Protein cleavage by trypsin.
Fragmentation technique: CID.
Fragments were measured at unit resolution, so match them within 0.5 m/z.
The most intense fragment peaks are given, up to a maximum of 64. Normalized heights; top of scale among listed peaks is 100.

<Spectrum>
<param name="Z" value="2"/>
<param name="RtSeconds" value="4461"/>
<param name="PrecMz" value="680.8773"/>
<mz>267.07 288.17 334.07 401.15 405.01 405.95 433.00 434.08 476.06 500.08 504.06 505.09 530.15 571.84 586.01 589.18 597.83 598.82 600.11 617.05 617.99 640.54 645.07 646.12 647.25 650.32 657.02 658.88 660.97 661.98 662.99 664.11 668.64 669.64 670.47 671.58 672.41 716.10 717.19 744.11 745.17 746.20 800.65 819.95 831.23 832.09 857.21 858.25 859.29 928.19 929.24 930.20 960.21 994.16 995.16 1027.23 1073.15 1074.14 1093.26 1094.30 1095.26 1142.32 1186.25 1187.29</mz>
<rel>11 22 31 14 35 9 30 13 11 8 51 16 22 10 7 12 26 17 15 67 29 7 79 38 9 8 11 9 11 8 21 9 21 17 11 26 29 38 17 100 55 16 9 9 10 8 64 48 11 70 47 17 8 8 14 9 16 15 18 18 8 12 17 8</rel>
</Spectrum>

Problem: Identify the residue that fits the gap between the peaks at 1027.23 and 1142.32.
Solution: The difference is 115.09, which corresponds to aspartate (D), residue mass 115.03.

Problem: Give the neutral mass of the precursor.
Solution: Taking the proton mass 1.00728 off the m/z and then multiplying by 2 gives 1359.740 Da.

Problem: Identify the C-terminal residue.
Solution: Arginine, R.

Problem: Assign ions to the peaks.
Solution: 288.17 is y2, 334.07 is b3, 401.15 is y3, 405.01 is a4, 433.00 is b4, 476.06 is a5, 504.06 is b5, 505.09 is b5 M+1, 530.15 is y4, 571.84 is y10^2, 617.05 is b6, 617.99 is b6 M+1, 645.07 is y5, 646.12 is y5 M+1, 671.58 is precursor-H2O^2, 716.10 is b7, 717.19 is b7 M+1, 744.11 is y6, 745.17 is y6 M+1, 831.23 is b8, 857.21 is y7, 928.19 is y8, 929.24 is y8 M+1, 960.21 is b9, 1027.23 is y9, 1073.15 is b10, 1142.32 is y10, 1186.25 is b11, 1187.29 is b11 M+1

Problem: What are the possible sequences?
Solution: FADVAIVDEIIR
How sure: confident, 99%